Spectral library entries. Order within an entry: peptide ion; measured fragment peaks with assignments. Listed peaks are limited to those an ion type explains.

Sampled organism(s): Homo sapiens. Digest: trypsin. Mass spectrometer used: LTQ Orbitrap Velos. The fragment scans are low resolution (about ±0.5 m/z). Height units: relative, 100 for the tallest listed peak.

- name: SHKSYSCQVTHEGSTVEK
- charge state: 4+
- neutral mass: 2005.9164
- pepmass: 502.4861
• 302.29 → 24 [b5++],
• 405.78 → 17 [y11+++],
• 420.36 → 69 [b11+++],
• 463.32 → 100 [b12+++],
• 476.26 → 19 [y4+],
• 494.15 → 90 [y9++],
• 543.70 → 23 [y10++],
• 595.39 → 53 [y16+++],
• 607.67 → 29 [y11++],
• 620.32 → 64 [y6+],
• 629.65 → 15 [b11++],
• 659.25 → 27 [y12++],
• 703.24 → 27 [y13++],
• 749.30 → 48 [y7+],
• 857.56 → 15 [b16-H2O++],
• 866.62 → 31 [b16++]
//
Confidence in the match: 99%